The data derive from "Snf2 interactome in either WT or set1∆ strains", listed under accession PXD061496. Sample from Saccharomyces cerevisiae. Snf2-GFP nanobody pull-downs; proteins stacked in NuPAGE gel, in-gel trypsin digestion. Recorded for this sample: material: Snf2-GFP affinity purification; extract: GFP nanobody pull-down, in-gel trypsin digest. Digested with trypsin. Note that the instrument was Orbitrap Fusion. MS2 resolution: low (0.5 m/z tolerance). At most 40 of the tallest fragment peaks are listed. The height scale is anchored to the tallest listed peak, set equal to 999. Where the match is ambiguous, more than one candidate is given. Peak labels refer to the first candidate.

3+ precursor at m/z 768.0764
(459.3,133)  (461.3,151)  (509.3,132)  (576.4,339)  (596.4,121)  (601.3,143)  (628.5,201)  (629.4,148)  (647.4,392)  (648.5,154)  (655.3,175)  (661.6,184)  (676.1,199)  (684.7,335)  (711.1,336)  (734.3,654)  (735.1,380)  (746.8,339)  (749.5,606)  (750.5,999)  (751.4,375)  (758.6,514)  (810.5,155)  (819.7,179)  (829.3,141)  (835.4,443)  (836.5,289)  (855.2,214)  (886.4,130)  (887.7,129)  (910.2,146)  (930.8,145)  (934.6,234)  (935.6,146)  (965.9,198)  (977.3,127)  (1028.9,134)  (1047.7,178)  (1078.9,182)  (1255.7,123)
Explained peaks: y4 at 461.3; b5-H2O at 509.3; y5 at 576.4; b12++ at 628.5; y6 at 647.4; y6 13C at 648.5; b13-H2O++ at 676.1; b13++ at 684.7; y7 or b14++ at 734.3; b16-H2O++ at 819.7; y8 at 835.4; y8 13C at 836.5; b17-H2O++ at 855.2; y9 at 934.6; y9 13C at 935.6; y10 at 1047.7; b21++ at 1078.9; b12 at 1255.7
Top candidate: NLGEINTALN[+0.9840]TLLVTSADSNLK
Reliability: 0.30
Close rivals: NLGEIN[+0.9840]TALNTLLVTSADSNLK - 0.25; N[+0.9840]LGEINTALNTLLVTSADSNLK - 0.25
Species: Saccharomyces cerevisiae
Observed mass: 2301.207 Da